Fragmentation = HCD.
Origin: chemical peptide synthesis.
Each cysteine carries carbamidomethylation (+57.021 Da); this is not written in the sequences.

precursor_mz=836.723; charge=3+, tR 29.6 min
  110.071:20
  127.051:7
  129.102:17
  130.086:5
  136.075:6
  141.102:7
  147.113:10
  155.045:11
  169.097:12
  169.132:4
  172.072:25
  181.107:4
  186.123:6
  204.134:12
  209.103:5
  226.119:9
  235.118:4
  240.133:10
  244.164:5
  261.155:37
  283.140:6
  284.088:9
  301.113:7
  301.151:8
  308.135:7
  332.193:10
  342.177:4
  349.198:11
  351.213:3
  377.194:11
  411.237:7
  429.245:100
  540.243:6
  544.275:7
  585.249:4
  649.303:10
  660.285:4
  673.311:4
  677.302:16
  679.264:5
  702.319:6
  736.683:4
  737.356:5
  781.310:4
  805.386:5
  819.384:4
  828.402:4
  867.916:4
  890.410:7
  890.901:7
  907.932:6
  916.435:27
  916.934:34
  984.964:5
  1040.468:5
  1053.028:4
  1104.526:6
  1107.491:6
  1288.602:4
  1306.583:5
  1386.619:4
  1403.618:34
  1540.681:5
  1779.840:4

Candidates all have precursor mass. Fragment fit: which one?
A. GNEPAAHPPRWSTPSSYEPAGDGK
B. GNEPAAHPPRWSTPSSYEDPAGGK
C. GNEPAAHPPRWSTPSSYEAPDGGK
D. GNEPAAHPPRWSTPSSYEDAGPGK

B, GNEPAAHPPRWSTPSSYEDPAGGK. Compare the matched b and y ions: 14 for A, 18 for B, 15 for C and 16 for D.

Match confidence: 99%
Annotated peaks: y1 (147.113), y2 (204.134), y3 (261.155), y4 (332.193), y5 (429.245), y6 (544.275), y7 (673.311), y11 (1107.491), y15²⁺ (819.384), y16²⁺ (867.916), y17²⁺ (916.435), y18²⁺ (984.964), y21²⁺ (1104.526), y21³⁺ (736.683), b2 (172.072), b3 (301.113), b6 (540.243), b7 (677.302), b19²⁺ (1040.468), y1-H2O (129.102), y1-NH3 (130.086), y2-H2O (186.123), y17-NH3²⁺ (907.932), b2-NH3 (155.045), b3-NH3 (284.088), a7 (649.303), int. PA-CO (141.102), int. PA (169.097), int. AH-CO (181.107), int. AH (209.103), int. PAG (226.119), int. HP (235.118), int. PAA (240.133), int. PAGG (283.140), int. PPR (351.213), int. PAAH (377.194), immonium H (110.071), immonium Y (136.075), y17²⁺ isotope (916.934)